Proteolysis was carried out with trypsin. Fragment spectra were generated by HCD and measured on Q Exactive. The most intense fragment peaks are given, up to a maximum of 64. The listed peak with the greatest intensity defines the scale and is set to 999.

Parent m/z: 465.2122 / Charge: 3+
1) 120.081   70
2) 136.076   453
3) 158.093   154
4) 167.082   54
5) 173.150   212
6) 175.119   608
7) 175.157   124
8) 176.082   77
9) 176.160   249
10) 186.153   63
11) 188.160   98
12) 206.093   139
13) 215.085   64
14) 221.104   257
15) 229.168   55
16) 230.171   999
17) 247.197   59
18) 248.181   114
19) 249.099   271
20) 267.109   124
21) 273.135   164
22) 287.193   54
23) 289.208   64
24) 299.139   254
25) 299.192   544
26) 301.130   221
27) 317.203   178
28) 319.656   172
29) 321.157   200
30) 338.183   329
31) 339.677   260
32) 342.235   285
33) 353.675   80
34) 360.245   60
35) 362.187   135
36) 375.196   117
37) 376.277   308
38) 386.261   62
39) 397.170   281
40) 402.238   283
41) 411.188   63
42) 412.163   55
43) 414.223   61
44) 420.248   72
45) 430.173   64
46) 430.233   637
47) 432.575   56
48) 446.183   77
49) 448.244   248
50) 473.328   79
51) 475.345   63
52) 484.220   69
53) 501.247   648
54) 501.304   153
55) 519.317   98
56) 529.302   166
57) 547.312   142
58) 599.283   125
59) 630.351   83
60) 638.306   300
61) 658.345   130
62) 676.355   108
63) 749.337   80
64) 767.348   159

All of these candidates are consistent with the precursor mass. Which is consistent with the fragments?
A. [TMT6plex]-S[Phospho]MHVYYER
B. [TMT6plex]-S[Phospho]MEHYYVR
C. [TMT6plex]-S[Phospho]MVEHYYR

Option C. Match counts for b and y ions: 2 for A, 2 for B and 7 for C.

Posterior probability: 99%
Fragment matches: y1 = 175.119, y2 = 338.183, y3 = 501.247, y4 = 638.306, y4(2+) = 319.656, y5 = 767.348, b1 = 397.170, y1-NH3 = 158.093, y2-NH3 = 321.157, y3-NH3 = 484.220, y5-H2O = 749.337, b2-H3PO4 = 430.233, b3-H3PO4 = 529.302, b4-H3PO4 = 658.345, a3 = 599.283, internal-EHY-H2O = 412.163, internal-EHY = 430.173, imm Y = 136.076, cleaved tag = 230.171